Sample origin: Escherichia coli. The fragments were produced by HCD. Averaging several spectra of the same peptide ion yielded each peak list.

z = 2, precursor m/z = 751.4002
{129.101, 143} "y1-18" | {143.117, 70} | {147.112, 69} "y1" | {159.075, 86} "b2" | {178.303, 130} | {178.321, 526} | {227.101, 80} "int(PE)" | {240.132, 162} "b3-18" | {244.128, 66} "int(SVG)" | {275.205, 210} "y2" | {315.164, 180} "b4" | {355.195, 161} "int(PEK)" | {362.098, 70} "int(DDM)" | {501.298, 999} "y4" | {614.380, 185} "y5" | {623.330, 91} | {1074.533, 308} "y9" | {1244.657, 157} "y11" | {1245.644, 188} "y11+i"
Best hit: ASVGIDDMVIPEKK
Probability: 0.99
Calculated monoisotopic mass: 1500.7858 Da
Share of listed intensity explained: 79%
Bond coverage: 8 of 13
From protein: DNA-directed RNA polymerase subunit beta' (rpoC, P0A8T7)
Protein positions: 637-650